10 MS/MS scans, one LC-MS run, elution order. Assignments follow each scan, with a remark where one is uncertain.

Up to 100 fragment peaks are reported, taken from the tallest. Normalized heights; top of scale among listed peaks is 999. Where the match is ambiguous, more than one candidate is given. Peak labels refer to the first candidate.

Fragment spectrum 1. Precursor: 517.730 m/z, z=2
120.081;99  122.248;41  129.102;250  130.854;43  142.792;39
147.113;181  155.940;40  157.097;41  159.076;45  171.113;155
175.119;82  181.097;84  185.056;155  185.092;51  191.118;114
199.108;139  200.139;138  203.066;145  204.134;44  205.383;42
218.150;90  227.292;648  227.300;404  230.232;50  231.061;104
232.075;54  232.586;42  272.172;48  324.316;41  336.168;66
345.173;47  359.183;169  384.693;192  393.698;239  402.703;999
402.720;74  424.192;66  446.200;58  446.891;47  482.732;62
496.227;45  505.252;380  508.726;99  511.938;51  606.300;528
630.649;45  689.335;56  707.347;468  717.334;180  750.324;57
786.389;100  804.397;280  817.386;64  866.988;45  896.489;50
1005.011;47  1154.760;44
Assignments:
159.076 → int(TG)
171.113 → int(PT-CO)
175.119 → y_1
181.097 → int(PT-H2O)
199.108 → int(PT)
203.066 → a_2
231.061 → b_2
345.173 → y_6-H2O++
359.183 → y_2-H2O
393.698 → y_7-H2O++
402.703 → y_7++
505.252 → y_4
508.726 → p-H2O++
606.300 → y_5
689.335 → y_6-H2O
707.347 → y_6
786.389 → y_7-H2O
804.397 → y_7
Proposed peptides:
* DDPTTGAW(+15.99)R 0.70

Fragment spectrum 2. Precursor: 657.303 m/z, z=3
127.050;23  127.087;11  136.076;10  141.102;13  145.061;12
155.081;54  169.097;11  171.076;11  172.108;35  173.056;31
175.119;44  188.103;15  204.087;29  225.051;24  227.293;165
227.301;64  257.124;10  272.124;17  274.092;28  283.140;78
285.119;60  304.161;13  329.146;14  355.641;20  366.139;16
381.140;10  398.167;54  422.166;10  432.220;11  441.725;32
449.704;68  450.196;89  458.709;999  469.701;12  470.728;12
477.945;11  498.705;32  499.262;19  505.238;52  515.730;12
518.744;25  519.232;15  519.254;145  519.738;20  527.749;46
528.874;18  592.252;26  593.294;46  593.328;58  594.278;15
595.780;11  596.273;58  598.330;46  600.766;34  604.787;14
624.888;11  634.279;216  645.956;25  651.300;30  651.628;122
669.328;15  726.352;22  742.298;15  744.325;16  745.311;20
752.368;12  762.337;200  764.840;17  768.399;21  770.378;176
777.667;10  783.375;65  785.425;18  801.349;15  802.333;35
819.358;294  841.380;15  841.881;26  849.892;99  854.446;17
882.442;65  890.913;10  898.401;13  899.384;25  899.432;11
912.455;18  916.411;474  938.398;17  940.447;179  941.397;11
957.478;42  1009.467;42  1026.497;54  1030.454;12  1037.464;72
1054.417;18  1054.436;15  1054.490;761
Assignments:
127.087 → int(PG-CO)
145.061 → a_2
155.081 → int(PG)
171.076 → int(P(+15.99)G)
173.056 → b_2
175.119 → y_1
272.124 → b_3
283.140 → int(PGQ)
285.119 → int(P(+15.99)GN)
304.161 → y_2
329.146 → b_4
398.167 → int(PGQD)
432.220 → y_3
449.704 → y_8-H2O++
450.196 → y_8-NH3++
458.709 → y_8++
470.728 → b_10++
515.730 → y_9++
518.744 → b_11-H2O++
519.232 → b_11-NH3++
519.254 → y_4
519.738 → b_11-NH3++ M+1
527.749 → b_11++
592.252 → y_11-NH3++
595.780 → b_13-H2O++
596.273 → b_13-NH3++
598.330 → b_6
600.766 → y_11++
604.787 → b_13++
634.279 → y_5
651.300 → p-H2O+++
651.628 → p-NH3+++
744.325 → y_6-H2O
745.311 → y_6-NH3
752.368 → b_8-H2O
762.337 → y_6
764.840 → y_14++
770.378 → b_8
801.349 → y_7-H2O
802.333 → y_7-NH3
819.358 → y_7
841.380 → y_16-NH3++
841.881 → y_16-NH3++ M+1
849.892 → y_16++
890.913 → y_17-NH3++
898.401 → b_18++
899.384 → y_8-NH3
899.432 → y_17++
912.455 → a_10
916.411 → y_8
940.447 → b_10
1026.497 → a_11
1030.454 → y_9
1037.464 → b_11-NH3
1054.490 → b_11
Proposed peptides:
* GDVGIRGDP(+15.99)GNPGQDSQER 0.75

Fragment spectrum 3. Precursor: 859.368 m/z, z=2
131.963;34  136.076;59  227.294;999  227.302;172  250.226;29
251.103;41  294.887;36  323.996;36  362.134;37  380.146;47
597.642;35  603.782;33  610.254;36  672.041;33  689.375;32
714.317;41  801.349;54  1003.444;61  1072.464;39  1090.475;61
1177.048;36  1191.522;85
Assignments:
136.076 → imm Y
251.103 → b_2
362.134 → b_3-H2O
380.146 → b_3
610.254 → b_5-H2O
714.317 → y_7
801.349 → y_8
1003.444 → y_10
1072.464 → y_11-H2O
1090.475 → y_11
1191.522 → y_12
Proposed peptides:
* YSEFTSTTSGTGHNQT 0.90

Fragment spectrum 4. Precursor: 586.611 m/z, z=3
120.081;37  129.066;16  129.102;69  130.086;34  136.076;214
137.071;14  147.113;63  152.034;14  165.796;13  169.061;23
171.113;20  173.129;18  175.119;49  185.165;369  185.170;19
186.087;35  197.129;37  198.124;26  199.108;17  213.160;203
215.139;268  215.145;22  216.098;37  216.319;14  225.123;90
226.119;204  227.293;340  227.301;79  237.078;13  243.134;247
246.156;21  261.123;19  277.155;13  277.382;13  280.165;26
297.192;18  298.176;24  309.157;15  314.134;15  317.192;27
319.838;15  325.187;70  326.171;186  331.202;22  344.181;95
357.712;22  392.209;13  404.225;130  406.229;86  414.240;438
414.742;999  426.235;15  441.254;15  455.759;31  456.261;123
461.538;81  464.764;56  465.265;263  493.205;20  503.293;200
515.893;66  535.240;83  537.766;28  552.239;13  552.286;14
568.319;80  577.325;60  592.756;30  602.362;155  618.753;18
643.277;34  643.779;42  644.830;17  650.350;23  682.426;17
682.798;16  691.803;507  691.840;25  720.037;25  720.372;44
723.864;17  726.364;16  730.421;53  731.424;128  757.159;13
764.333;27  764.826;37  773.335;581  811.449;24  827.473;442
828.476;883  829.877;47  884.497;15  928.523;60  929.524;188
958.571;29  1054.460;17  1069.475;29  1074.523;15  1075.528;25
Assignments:
120.081 → imm F
129.102 → y_1-H2O
130.086 → y_1-NH3
136.076 → imm Y
147.113 → y_1
185.165 → a_2
213.160 → b_2
314.134 → int(PTD)
461.538 → y_12+++
493.205 → y_4
515.893 → y_13+++
535.240 → y_9++
592.756 → y_10++
643.277 → y_11++
643.779 → y_11++ M+1
682.798 → y_12-H2O++
691.803 → y_12++
764.333 → y_13-H2O++
764.826 → y_13-NH3++
773.335 → y_13++
829.877 → y_14++
1069.475 → y_9
Proposed peptides:
* VIYPTDSRGEFC(+57.02)GQ(+0.98)K 0.95

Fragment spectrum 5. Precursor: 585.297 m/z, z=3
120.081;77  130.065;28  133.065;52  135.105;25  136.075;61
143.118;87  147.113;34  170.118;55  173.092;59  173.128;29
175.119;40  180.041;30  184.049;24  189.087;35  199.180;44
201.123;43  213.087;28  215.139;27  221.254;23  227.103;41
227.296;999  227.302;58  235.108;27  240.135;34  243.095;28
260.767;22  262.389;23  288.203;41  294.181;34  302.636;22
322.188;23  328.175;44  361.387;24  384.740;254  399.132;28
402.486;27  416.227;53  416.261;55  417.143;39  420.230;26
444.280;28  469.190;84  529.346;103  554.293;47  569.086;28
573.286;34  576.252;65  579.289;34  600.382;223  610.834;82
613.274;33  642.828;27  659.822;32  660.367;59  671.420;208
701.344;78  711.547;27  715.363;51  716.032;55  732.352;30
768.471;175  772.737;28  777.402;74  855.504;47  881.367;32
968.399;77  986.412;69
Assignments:
173.092 → a_2
175.119 → y_1
240.135 → int(PAA)
288.203 → y_2
384.740 → y_7++
416.261 → y_3
417.143 → b_4-H2O
529.346 → y_4
554.293 → y_10++
579.289 → p-H2O+++
600.382 → y_5
610.834 → y_11++
660.367 → y_12++
671.420 → y_6
768.471 → y_7
777.402 → y_14++
855.504 → y_8
881.367 → b_8-H2O
968.399 → b_9-H2O
986.412 → b_9
Proposed peptides:
* EASM(+15.99)VITESPAALQLR with a sodium ion in place of a proton (+21.982 Da) (unlocalised) 0.90

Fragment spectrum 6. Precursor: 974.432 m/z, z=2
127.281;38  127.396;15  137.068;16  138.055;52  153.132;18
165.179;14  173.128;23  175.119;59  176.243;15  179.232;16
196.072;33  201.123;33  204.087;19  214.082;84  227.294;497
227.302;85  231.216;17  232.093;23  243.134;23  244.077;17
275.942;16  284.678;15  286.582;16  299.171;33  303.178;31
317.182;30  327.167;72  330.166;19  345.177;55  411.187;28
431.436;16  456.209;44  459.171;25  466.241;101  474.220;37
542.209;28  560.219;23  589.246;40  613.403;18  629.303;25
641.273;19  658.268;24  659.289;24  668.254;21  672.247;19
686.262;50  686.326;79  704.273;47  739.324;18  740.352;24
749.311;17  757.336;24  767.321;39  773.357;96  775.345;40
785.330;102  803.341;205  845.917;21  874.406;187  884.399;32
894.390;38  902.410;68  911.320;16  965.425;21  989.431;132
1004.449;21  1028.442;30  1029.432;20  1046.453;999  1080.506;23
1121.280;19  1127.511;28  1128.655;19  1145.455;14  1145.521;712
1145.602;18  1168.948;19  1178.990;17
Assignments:
173.128 → int(SL-CO)
175.119 → y_1
201.123 → int(SL)
214.082 → b_3-H2O
232.093 → b_3
243.134 → int(LE)
303.178 → y_2
317.182 → a_4
327.167 → b_4-H2O
330.166 → int(SLE)
345.177 → b_4
456.209 → b_5-H2O
459.171 → int(EDDV)
466.241 → y_3
474.220 → b_5
589.246 → b_6
629.303 → y_4
686.262 → b_7-H2O
686.326 → y_5
704.273 → b_7
773.357 → y_6
775.345 → a_8
785.330 → b_8-H2O
803.341 → b_8
874.406 → y_7
884.399 → b_9-H2O
902.410 → b_9
965.425 → p-H2O++
989.431 → y_8
1028.442 → y_9-H2O
1029.432 → y_9-NH3
1046.453 → y_9
1127.511 → y_10-H2O
1145.521 → y_10
Proposed peptides:
* GSSLEDDVVGDTSGYYQR 0.99

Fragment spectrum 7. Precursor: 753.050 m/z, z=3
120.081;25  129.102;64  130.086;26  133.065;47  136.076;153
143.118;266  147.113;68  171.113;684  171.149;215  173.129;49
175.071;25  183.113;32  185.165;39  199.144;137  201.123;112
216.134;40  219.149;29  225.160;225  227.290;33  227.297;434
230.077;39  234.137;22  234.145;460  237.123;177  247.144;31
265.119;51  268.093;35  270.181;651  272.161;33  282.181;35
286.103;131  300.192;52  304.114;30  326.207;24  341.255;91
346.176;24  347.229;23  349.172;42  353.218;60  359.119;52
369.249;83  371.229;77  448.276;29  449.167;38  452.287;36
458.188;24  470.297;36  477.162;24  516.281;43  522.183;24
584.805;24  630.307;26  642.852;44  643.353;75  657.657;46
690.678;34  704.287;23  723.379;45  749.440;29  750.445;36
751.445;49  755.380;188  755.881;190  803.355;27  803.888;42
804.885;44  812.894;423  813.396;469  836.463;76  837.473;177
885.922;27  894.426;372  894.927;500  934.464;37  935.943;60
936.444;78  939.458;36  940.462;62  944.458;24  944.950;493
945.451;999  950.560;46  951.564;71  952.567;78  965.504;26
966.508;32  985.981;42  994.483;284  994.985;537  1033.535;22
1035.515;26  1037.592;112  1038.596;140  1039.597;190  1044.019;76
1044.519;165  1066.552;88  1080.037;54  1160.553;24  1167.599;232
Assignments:
120.081 → imm F
129.102 → y_1-H2O
130.086 → y_1-NH3
136.076 → imm Y
143.118 → a_2
147.113 → y_1
171.113 → b_2
171.149 → int(VV-CO)
173.129 → int(VT-CO)
183.113 → int(VT-H2O)
199.144 → int(VV)
201.123 → int(VT)
216.134 → y_2-H2O
230.077 → int(N(+0.98)N)
234.145 → y_2
237.123 → int(TY-CO)
265.119 → int(TY)
270.181 → b_3
282.181 → int(VVT-H2O)
300.192 → int(VVT)
341.255 → a_4
349.172 → y_3
359.119 → int(N(+0.98)NE)
369.249 → b_4
371.229 → int(AVVT)
452.287 → b_5-H2O
458.188 → int(N(+0.98)NEV)
470.297 → b_5
522.183 → int(YN(+0.98)NE)
723.379 → y_6
755.380 → y_13++
755.881 → y_13++ M+1
803.888 → y_14-H2O++
812.894 → y_14++
813.396 → y_14++ M+1
836.463 → y_7
894.426 → y_15++
894.927 → y_15++ M+1
935.943 → y_16-H2O++
936.444 → y_16-NH3++
944.950 → y_16++
945.451 → y_16++ M+1
965.504 → y_8
994.483 → y_17++
994.985 → y_17++ M+1
1044.019 → y_18++
1044.519 → y_18++ M+1
1066.552 → y_9
1167.599 → y_10
Proposed peptides:
* VAVVTYN(+0.98)NEVTTEIRFADSK 0.75
* VAVVTYNN(+0.98)EVTTEIRFADSK 0.20

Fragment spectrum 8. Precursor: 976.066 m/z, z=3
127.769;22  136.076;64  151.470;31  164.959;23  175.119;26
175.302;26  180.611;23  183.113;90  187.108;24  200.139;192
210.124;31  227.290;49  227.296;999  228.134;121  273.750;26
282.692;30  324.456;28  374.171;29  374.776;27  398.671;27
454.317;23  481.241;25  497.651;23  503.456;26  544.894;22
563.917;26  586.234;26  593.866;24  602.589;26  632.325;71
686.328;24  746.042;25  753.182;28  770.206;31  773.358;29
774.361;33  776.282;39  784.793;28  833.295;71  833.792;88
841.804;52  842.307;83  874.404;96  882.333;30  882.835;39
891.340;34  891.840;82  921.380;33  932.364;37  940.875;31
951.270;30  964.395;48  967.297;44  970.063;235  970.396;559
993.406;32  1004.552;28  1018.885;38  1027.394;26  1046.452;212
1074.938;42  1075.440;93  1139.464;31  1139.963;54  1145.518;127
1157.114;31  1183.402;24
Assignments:
136.076 → imm Y
175.119 → y_1
200.139 → a_2
210.124 → b_2-H2O
228.134 → b_2
374.171 → b_3-NH3
686.328 → y_5
773.358 → y_6
874.404 → y_7
921.380 → y_16++
970.063 → p-H2O+++
970.396 → p-NH3+++
993.406 → y_18++
1046.452 → y_9
1074.938 → y_19++
1075.440 → y_19++ M+1
1139.464 → y_20++
1139.963 → y_20++ M+1
1145.518 → y_10
Proposed peptides:
* QVYEEEYGSSLEDDVVGDTSGYYQR, carrying a calcium ion in place of two protons (+37.947 Da) at an undetermined site 0.40

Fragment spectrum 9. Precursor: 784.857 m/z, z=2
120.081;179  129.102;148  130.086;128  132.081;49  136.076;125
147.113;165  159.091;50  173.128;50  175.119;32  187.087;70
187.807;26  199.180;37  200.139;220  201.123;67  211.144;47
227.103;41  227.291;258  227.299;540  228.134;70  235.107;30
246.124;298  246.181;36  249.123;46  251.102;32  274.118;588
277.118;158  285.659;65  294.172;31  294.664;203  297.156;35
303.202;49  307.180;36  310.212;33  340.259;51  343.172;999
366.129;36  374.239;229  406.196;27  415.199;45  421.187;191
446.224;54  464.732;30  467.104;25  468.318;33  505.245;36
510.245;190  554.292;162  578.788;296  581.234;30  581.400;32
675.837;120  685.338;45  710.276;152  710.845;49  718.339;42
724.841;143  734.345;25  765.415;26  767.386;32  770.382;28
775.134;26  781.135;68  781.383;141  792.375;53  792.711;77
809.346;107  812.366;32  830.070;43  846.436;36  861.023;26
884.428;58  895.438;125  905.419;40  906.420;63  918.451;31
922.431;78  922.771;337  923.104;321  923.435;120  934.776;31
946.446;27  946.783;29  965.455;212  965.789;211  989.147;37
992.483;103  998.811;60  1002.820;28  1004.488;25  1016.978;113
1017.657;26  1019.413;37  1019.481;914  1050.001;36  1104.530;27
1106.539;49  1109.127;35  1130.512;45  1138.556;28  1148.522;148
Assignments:
120.081 → imm F
159.091 → imm W
175.119 → y_1
246.124 → a_2
274.118 → b_2
310.212 → int(PLV)
421.187 → b_3
510.245 → y_8++
581.234 → y_4
710.276 → y_5
809.346 → y_6
922.431 → y_7
1019.481 → y_8
1130.512 → y_9-H2O
1148.522 → y_9
Proposed peptides:
* SWFEPLVEDM(+31.99)QR 0.90

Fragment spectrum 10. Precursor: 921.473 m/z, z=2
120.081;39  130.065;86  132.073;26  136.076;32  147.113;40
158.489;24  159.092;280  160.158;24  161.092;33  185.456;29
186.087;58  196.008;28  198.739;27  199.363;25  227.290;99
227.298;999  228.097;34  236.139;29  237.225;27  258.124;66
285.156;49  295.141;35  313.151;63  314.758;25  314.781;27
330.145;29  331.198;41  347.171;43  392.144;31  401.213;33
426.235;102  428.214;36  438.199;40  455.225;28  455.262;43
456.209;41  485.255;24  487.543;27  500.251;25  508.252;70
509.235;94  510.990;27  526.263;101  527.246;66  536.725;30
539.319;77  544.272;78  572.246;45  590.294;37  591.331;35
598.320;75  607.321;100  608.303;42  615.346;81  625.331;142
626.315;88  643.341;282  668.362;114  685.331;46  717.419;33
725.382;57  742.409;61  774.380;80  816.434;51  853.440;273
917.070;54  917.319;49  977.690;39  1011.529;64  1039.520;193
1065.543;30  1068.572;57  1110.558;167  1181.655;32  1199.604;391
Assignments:
159.092 → imm W
161.092 → y_2
228.097 → b_3-H2O
285.156 → int(GLN)
295.141 → int(PSQ-H2O)
313.151 → int(PSQ)
347.171 → y_3
426.235 → int(PSQI)
428.214 → int(LEGQ)
455.225 → b_5-H2O
456.209 → b_5-NH3
526.263 → b_6-H2O
527.246 → b_6-NH3
539.319 → int(PSQIL)
544.272 → b_6
615.346 → a_7
625.331 → b_7-H2O
626.315 → b_7-NH3
643.341 → b_7
668.362 → int(PSQILE)
774.380 → y_7
1068.572 → b_11
1181.655 → b_12
1199.604 → y_11
Proposed peptides:
* STGLNAVPSQILEGQWAA 0.90

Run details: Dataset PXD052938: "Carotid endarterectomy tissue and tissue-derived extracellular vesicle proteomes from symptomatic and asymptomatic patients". Sampled organism(s): Homo sapiens. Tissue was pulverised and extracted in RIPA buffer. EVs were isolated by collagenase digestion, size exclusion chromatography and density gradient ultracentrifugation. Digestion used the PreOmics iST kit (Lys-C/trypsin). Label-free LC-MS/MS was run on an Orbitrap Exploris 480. Protease for the digest: trypsin. Instrument = Orbitrap Exploris 480; fragmentation = HCD.